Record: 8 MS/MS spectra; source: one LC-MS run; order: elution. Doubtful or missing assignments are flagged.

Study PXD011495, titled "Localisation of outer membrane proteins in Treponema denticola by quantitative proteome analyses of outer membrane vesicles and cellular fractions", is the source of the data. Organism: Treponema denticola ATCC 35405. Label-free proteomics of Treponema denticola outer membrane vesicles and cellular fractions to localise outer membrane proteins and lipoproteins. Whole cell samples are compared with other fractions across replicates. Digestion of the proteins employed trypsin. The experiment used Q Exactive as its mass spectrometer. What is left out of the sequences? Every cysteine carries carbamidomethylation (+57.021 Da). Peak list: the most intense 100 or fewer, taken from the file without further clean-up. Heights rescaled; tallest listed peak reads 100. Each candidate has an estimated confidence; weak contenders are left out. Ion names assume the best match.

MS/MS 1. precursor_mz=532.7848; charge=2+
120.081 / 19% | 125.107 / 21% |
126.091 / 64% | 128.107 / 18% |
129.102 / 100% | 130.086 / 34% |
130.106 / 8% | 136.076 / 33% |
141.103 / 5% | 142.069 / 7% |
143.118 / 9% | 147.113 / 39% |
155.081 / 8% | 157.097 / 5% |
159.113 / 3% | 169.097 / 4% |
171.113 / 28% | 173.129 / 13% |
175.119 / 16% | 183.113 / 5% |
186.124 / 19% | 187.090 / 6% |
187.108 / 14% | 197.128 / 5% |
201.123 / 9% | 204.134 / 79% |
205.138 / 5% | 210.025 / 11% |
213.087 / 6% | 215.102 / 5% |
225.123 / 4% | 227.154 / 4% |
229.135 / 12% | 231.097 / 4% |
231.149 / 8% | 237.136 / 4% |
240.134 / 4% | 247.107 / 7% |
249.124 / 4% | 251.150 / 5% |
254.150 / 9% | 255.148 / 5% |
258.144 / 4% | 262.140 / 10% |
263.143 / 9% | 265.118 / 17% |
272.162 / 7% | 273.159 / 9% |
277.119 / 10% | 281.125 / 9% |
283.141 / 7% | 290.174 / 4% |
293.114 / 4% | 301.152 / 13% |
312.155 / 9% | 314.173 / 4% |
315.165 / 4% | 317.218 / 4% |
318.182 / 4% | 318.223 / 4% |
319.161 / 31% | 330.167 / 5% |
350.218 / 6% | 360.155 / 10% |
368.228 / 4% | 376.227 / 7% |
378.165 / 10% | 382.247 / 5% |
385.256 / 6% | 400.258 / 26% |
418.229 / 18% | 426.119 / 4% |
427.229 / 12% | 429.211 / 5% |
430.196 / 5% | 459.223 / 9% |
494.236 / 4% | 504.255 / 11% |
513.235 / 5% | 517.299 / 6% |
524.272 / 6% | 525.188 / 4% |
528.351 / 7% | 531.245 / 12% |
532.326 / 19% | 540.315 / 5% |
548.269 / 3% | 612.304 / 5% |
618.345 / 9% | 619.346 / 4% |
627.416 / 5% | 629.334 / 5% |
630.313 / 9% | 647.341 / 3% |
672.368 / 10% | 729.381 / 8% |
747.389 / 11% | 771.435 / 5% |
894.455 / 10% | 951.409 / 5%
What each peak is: y1 +K (147.113), y2 +G (204.134), y3 +D (319.161), y4 +V (418.229), y5 +V (517.299), y6 +T (618.345), y7 +E (747.389), y8 +F (894.455), b1 +(+42.01)-K (171.113), b2 +F (318.182), b4 +ET (548.269), b5 +V (647.341), y1-18 (129.102), y1-17 (130.086), y2-18 (186.124), y2-17 (187.108), b2-17 (301.152), b3-18 (429.211), b3-17 (430.196), b5-18 (629.334), b5-17 (630.313), b5-18(2+) (315.165), b6-17 (729.381), a1 (143.118), a5 (619.346), p-17(2+) (524.272), int. ETV-18 (312.155), int. VVD (314.173), int. ETV (330.167), int. FET-18 (360.155), int. FET (378.165), immonium F (120.081), y1-18 13C (130.106), y2 13C (205.138)
Possible peptides:
1. (+42.01)-KFETVVDGK (90%)
Error: +0.1 ppm
Backbone bonds with an ion: 8 of 8
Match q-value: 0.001

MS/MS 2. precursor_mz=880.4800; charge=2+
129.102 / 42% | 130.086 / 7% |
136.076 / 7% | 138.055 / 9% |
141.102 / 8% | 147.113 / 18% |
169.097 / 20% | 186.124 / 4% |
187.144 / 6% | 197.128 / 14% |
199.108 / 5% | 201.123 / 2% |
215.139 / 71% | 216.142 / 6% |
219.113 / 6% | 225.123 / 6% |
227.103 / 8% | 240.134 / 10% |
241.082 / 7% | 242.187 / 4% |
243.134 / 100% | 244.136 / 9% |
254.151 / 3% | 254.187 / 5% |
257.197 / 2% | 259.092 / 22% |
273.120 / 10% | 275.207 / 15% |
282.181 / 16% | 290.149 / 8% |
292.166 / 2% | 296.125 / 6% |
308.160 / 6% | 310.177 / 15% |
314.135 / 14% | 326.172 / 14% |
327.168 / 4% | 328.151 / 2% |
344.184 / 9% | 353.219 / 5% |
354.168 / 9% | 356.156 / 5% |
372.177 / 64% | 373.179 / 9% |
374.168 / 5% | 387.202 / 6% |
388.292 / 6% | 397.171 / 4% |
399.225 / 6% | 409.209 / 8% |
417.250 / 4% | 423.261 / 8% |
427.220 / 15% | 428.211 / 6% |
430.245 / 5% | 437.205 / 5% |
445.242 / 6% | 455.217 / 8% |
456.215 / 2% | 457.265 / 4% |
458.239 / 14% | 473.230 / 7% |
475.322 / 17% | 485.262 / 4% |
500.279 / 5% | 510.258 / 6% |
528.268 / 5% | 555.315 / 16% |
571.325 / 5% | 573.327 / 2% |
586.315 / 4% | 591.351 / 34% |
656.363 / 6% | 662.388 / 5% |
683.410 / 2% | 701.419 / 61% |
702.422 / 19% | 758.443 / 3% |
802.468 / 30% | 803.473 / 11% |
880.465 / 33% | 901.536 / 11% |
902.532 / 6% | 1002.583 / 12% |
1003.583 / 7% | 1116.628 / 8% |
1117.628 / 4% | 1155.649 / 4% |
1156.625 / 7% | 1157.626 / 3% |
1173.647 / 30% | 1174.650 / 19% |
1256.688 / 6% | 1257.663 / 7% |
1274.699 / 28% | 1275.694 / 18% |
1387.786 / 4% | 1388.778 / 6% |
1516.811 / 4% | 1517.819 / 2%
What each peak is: y1 +K (147.113), y2 +K (275.207), y3 +L (388.292), y4 +S (475.322), y6 +PE (701.419), y7 +T (802.468), y8 +V (901.536), y9 +T (1002.583), y10 +N (1116.628), y11 +G (1173.647), y12 +T (1274.699), y13 +L (1387.786), y14 +E (1516.811), b2 +LE (243.134), b3 +E (372.177), b4 +L (485.262), b5 +T (586.315), y1-18 (129.102), y1-17 (130.086), y2-18 (257.197), y6-18 (683.410), y11-17 (1156.625), y12-18 (1256.688), y12-17 (1257.663), b2-18 (225.123), b3-18 (354.168), a2 (215.139), a3 (344.184), a4 (457.265), int. TP (199.108), int. TV (201.123), int. PE (227.103), int. EE-18 (241.082), int. LK (242.187), int. EE (259.092), int. TGN (273.120), int. PES-18 (296.125), int. PES (314.135), int. TPE (328.151), int. TGNT (374.168), int. TVTP (399.225), int. VTPE (427.220), int. PESLK (555.315), a2 13C (216.142), b2 13C (244.136), b3 13C (373.179), y6 13C (702.422), y7 13C (803.473), y8 13C (902.532), y9 13C (1003.583), y10 13C (1117.628), y11-17 13C (1157.626), y11 13C (1174.650), y12 13C (1275.694), y13 13C (1388.778), y14 13C (1517.819)
Possible peptides:
1. LEELTGNTVTPESLKK selected as M+1 (99%)
Backbone bonds with an ion: 13 of 15
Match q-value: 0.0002

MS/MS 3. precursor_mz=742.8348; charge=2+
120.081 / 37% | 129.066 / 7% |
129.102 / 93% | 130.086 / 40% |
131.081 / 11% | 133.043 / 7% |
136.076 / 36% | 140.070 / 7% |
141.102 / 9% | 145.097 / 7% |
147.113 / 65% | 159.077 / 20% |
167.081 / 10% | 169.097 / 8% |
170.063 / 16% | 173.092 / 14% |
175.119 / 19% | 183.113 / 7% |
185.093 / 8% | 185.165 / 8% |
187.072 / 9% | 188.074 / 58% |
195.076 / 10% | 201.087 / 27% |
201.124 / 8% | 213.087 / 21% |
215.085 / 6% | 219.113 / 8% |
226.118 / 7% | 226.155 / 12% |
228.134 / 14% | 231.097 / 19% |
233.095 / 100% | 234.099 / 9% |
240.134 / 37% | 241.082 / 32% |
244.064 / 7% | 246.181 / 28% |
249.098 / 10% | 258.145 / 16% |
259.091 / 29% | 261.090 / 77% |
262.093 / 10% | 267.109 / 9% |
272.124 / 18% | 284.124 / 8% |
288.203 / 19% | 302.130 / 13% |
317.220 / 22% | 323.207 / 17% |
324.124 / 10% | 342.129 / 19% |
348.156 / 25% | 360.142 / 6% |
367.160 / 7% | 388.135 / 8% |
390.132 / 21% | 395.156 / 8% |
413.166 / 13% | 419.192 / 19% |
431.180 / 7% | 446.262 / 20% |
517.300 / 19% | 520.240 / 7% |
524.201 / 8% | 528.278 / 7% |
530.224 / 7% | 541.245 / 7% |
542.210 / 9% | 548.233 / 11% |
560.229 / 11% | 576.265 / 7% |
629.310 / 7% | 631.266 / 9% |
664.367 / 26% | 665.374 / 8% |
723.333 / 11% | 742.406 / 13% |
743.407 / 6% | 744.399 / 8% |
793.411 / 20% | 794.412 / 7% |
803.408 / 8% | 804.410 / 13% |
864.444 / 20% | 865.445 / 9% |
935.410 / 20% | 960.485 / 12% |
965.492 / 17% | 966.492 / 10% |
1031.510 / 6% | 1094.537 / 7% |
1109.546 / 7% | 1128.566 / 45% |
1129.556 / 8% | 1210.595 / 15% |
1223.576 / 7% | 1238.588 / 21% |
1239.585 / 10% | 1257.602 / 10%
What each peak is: y1 +K (147.113), y2 +V (246.181), y3 +A (317.220), y4 +E (446.262), y5 +A (517.300), y6 +F (664.367), y7 +E (793.411), y8 +A (864.444), y9 +T (965.492), y10 +E (1094.537), y11 +E (1223.576), b2 +ME (261.090), b3 +E (390.132), y1-18 (129.102), y1-17 (130.086), a2 (233.095), int. AEA (272.124), int. EET-18 (342.129), int. AEF (348.156), int. EET (360.142), int. EEE (388.135), int. AEFA (419.192), int. EETA (431.180), immonium F (120.081), a2 13C (234.099), b2 13C (262.093), y6 13C (665.374), y7 13C (794.412), y8 13C (865.445), y9 13C (966.492)
Possible peptides:
1. MEEETAEFAEAVK selected as M+1 (99%)
Backbone bonds with an ion: 11 of 12
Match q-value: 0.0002

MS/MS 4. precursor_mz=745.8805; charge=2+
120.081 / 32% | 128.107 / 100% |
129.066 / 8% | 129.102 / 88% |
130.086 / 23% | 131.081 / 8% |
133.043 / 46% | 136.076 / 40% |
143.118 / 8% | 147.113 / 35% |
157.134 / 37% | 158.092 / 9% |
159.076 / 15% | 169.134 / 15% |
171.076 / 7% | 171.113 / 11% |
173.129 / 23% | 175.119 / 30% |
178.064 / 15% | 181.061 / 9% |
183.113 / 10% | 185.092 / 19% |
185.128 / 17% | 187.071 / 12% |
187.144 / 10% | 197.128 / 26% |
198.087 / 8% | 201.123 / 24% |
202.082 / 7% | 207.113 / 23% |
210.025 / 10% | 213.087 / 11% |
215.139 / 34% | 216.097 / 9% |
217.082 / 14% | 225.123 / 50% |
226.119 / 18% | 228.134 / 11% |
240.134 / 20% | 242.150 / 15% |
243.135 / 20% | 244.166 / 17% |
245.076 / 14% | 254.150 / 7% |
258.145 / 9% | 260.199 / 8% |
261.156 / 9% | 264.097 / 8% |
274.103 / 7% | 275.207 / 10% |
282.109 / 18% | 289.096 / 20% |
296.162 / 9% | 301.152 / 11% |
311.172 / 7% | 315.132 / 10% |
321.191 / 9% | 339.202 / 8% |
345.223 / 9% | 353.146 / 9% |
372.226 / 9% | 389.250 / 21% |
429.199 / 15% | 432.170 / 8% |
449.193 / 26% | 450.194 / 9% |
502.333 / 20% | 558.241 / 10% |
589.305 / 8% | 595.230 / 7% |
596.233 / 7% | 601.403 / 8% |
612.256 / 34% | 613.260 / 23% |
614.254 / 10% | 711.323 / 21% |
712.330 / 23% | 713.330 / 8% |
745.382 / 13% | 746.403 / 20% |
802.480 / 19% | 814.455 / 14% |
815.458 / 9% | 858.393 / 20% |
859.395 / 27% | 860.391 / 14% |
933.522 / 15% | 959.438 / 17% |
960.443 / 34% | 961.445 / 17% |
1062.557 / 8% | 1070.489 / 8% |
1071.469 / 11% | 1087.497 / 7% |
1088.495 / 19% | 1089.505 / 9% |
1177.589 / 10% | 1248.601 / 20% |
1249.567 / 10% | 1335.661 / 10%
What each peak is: y1 +K (147.113), y2 +K (275.207), y3 +N (389.250), y4 +L (502.333), y5 +V (601.403), y7 +SN (802.480), y8 +M (933.522), y9 +E (1062.557), y10 +D (1177.589), y10(2+) (589.305), y12 +SA (1335.661), b2 +(+42.01)-LS (243.135), b4 +AD (429.199), b5 +E (558.241), y1-18 (129.102), y1-17 (130.086), y3-17 (372.226), b2-18 (225.123), b3-18 (296.162), a1 (128.107), a2 (215.139), int. SAD (274.103), int. SNV (301.152)
Possible peptides:
1. (+42.01)-LSADEMSNVLNKK (90%)
Error: +1.2 ppm
Backbone bonds with an ion: 11 of 12
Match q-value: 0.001

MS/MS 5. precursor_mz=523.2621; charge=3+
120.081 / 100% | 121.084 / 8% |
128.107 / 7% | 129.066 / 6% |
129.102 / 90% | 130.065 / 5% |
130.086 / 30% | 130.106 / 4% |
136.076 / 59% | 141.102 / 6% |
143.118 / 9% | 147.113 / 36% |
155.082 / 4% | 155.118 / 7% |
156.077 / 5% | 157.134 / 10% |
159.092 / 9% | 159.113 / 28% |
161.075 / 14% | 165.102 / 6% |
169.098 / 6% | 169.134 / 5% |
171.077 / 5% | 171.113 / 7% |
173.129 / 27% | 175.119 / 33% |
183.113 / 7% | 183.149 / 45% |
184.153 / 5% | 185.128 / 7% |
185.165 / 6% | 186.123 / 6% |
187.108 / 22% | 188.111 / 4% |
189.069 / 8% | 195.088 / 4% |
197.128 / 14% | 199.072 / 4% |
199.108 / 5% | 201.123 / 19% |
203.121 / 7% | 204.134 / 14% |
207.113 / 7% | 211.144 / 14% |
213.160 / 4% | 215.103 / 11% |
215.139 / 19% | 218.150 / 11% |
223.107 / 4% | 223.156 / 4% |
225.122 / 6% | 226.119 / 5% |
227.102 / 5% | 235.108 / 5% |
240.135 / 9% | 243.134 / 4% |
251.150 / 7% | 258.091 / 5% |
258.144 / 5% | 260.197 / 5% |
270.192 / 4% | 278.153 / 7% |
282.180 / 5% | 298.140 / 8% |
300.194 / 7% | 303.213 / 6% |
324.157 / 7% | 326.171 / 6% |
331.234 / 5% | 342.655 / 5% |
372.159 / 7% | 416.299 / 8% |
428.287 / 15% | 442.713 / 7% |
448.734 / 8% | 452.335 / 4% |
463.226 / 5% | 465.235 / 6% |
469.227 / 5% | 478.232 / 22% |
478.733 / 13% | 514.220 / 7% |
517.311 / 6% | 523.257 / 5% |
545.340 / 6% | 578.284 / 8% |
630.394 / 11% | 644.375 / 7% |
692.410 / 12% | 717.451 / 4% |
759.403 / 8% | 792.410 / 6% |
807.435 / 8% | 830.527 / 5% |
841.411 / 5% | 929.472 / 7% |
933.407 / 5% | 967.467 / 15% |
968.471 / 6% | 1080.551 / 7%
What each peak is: y1 +R (175.119), y2 +K (303.213), y3 +I (416.299), y4 +E (545.340), y5 +F (692.410), y6 +D (807.435), y7 +C (967.467), y8 +L (1080.551), b2 +EI (243.134), b2-18 (225.122), b3-64 (326.171), b3-18 (372.159), a2 (215.139), immonium F (120.081), immonium F 13C (121.084), y7 13C (968.471)
Possible peptides:
1. EIM(+15.99)PLCDFEIKR selected as M+1 (98%)
Backbone bonds with an ion: 9 of 11
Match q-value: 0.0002

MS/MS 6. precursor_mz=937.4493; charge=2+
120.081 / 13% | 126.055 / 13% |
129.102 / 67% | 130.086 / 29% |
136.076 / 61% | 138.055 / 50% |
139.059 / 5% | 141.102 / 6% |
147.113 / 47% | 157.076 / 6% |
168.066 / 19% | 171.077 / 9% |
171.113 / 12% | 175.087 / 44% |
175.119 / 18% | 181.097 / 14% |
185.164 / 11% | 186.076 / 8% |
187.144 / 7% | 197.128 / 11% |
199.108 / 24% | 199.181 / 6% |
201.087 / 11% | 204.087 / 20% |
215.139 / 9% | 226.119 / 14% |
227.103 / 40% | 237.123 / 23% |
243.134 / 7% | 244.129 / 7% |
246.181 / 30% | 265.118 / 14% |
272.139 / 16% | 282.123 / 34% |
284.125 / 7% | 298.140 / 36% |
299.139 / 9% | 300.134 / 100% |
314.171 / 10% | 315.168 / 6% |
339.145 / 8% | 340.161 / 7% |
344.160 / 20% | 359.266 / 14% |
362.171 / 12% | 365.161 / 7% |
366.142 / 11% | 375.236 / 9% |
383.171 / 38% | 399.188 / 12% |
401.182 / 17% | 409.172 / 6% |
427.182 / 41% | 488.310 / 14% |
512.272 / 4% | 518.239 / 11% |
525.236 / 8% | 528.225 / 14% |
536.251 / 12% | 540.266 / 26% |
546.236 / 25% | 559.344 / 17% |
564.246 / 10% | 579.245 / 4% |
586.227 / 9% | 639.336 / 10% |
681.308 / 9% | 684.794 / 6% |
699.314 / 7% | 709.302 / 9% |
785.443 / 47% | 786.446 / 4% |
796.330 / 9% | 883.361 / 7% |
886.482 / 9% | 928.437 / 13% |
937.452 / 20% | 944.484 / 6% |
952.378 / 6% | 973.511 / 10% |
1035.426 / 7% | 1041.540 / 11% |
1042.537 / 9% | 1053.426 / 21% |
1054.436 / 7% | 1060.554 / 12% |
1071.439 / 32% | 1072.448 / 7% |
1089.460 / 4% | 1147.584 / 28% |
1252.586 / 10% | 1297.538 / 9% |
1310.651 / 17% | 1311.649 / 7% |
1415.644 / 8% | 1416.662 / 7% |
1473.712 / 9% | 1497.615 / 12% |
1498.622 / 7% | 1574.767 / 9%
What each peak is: y1 +K (147.113), y2 +V (246.181), y3 +L (359.266), y4 +E (488.310), y5 +A (559.344), y7 +PE (785.443), y8 +T (886.482), y10 +SS (1060.554), y11 +S (1147.584), y12 +Y (1310.651), y13 +Y (1473.712), y14 +T (1574.767), b2 +W(+15.99)P (300.134), b3 +T (401.182), b4 +Y (564.246), b9 (1089.460), y1-18 (129.102), y1-17 (130.086), b2-18 (282.123), b3-18 (383.171), b4-18 (546.236), b5-18 (709.302), b6-18 (796.330), b7-18 (883.361), b9-18 (1071.439), b11-18 (1297.538), b13-18 (1497.615), a1 (175.087), a2 (272.139), a4 (536.251), p-18(2+) (928.437), p(2+) (937.452), int. PT-28 (171.113), int. PT-18 (181.097), int. PT (199.108), int. EA (201.087), int. EL-28 (215.139), int. PE (227.103), int. TY-28 (237.123), int. EL (243.134), int. TY (265.118), int. PEA (298.140), int. AEL (314.171), int. PTY-18 (344.160), int. PTY (362.171), int. TPEA (399.188), int. PEAE (427.182), int. PTYY (525.236), int. PEAEL (540.266), int. PEAELV (639.336), immonium Y (136.076), y7 13C (786.446), b9-18 13C (1072.448), y12 13C (1311.649), b13-18 13C (1498.622)
Possible peptides:
1. W(+15.99)PTYYSSSTPEAELVK (65%)

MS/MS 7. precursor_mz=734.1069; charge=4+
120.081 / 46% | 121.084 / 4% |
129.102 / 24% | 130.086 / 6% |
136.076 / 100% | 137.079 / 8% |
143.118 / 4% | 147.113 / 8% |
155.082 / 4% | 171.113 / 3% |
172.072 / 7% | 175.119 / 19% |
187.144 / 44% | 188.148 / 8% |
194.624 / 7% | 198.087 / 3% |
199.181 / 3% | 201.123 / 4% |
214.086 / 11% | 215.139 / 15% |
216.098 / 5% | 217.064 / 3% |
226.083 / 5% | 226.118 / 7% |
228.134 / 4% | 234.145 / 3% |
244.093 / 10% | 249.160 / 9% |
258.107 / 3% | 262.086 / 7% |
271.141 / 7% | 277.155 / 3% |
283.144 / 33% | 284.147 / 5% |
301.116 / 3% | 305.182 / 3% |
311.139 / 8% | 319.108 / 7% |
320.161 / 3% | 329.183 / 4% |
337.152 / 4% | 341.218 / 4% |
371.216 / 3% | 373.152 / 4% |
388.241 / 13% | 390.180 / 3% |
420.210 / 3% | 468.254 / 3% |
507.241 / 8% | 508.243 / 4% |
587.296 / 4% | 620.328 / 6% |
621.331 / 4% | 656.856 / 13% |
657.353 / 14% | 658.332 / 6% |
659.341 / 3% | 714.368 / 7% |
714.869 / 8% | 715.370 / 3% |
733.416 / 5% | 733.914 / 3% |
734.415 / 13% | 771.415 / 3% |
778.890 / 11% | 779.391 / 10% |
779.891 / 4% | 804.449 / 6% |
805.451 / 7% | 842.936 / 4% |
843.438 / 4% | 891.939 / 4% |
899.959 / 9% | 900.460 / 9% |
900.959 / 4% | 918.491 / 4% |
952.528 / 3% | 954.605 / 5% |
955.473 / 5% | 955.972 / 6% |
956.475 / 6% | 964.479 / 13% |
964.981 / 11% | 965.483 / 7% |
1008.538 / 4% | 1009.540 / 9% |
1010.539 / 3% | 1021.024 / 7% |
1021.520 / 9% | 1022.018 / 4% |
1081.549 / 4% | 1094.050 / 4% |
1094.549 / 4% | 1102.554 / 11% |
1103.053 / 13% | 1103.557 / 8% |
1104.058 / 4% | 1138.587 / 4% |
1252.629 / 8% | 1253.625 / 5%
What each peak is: y1 +R (175.119), y3 +GR (388.241), y3(2+) (194.624), y3(3+) (130.086), y8(2+) (468.254), y11(2+) +TLY (656.856), y12(2+) +D (714.368), y13(2+) +E (778.890), y14(2+) +K (842.936), y15(2+) +N (899.959), y16(2+) +E (964.479), y17(2+) +I (1021.024), y18(2+) +Y (1102.554), b2 +YF (311.139), y3-17 (371.216), y6-17 (658.332), y7-17 (771.415), y9-17 (1081.549), y16-18(2+) (955.473), y16-17(2+) (955.972), y18-17(2+) (1094.050), a2 (283.144), int. NG (172.072), int. TL-28 (187.144), int. TL (215.139), int. EN-28 (216.098), int. EN-18 (226.083), int. EN (244.093), int. YI-28 (249.160), int. M(+15.99)N (262.086), int. NGV (271.141), int. YI (277.155), int. M(+15.99)NG (319.108), int. GVY (320.161), immonium F (120.081), immonium Y (136.076), immonium F 13C (121.084), immonium Y 13C (137.079), int. TL-28 13C (188.148), a2 13C (284.147), y11(2+) 13C (657.353), y6-17 13C (659.341), y12(2+) 13C (714.869), y12(2+) 13C2 (715.370), y13(2+) 13C (779.391), y13(2+) 13C2 (779.891), y14(2+) 13C (843.438), y15(2+) 13C (900.460), y15(2+) 13C2 (900.959), y16-17(2+) 13C (956.475), y16(2+) 13C (964.981), y16(2+) 13C2 (965.483), y17(2+) 13C (1021.520), y17(2+) 13C2 (1022.018), y18-17(2+) 13C (1094.549), y18(2+) 13C (1103.053), y18(2+) 13C2 (1103.557), y18(2+) 13C3 (1104.058)
Possible peptides:
1. YFM(+15.99)NGVYIENKEDTLYFIATDGRR selected as M+2 (95%)
Backbone bonds with an ion: 12 of 23
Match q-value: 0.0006

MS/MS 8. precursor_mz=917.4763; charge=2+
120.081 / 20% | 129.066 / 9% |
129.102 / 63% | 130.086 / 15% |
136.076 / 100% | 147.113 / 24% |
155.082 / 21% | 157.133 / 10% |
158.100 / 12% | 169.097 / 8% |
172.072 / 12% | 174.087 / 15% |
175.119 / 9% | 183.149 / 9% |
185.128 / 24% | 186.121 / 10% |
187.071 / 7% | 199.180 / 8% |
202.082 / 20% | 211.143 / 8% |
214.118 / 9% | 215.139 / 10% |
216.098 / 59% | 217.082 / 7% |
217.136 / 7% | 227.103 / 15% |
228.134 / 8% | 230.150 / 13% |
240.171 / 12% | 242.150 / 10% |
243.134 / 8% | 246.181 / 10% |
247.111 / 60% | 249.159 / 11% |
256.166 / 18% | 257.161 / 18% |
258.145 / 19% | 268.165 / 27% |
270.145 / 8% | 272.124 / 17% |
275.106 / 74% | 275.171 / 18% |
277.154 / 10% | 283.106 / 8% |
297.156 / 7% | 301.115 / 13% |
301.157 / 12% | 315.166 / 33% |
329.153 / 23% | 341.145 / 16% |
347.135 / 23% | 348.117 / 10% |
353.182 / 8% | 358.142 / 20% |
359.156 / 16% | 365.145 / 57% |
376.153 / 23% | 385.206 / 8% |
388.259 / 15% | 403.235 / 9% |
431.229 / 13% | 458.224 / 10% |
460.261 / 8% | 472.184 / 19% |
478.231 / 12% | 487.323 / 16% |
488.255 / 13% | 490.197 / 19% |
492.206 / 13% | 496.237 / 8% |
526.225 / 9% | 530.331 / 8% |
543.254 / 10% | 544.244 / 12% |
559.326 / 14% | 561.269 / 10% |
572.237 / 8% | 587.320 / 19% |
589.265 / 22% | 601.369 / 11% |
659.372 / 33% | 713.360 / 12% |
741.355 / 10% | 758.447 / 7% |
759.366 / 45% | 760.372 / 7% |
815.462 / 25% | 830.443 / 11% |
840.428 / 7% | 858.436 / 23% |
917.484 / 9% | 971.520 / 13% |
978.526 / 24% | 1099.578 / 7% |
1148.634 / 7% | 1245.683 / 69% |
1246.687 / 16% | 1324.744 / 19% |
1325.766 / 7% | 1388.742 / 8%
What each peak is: y1 +K (147.113), y2 +Q (275.171), y3 +I (388.259), y4 +V (487.323), y6 +GD (659.372), y7 +V (758.447), y8 +G (815.462), y9 +Y (978.526), y11 +GI (1148.634), y12 +P (1245.683), b2 +ME(+14.02) (275.106), b3 +T (376.153), b4 +N (490.197), b5 +V (589.265), y1-18 (129.102), y1-17 (130.086), y2-18 (257.161), y2-17 (258.145), b3-18 (358.142), b4-18 (472.184), b5-17 (572.237), a2 (247.111), a5 (561.269), int. GVG (214.118), int. PGI (268.165), int. VGD (272.124), int. TNV-18 (297.156), int. TNV (315.166), int. E(+14.02)TN-18 (341.145), int. E(+14.02)TN (359.156), int. GDVI (385.206), int. PGIY (431.229), int. E(+14.02)TNV (458.224), int. PGIYGV (587.320), immonium Y (136.076), y12 13C (1246.687)
Possible peptides:
1. ME(+14.02)TNVPGIYGVGDVIQK (85%)
Error: +2.1 ppm
Backbone bonds with an ion: 13 of 16
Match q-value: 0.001